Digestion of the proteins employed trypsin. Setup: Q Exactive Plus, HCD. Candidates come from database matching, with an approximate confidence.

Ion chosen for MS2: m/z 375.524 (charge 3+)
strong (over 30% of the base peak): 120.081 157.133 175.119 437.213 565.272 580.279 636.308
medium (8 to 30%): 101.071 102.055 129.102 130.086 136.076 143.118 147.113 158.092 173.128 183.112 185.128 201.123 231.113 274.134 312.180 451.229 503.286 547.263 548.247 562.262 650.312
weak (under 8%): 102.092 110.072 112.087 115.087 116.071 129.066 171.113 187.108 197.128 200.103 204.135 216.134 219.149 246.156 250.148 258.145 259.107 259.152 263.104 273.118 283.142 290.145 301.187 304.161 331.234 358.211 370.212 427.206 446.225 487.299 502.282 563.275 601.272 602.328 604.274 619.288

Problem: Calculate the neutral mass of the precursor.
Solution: It is 1123.550 Da, since (m/z − 1.00728) × 3 gives that value.

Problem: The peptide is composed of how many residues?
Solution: 9 residues long.

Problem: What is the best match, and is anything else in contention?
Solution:
- SKETVEFER - 99%

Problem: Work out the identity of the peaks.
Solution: [(102.06, "immonium E"), (112.09, "immonium R-NH3"), (120.08, "immonium F"), (158.09, "y1-NH3"), (175.12, "y1"), (216.13, "b2"), (304.16, "y2"), (446.23, "b4"), (451.23, "y3"), (562.26, "y4-H2O"), (580.28, "y4")]

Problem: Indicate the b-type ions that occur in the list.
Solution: b2 and b4.

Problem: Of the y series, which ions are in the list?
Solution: y1, y2, y3 and y4.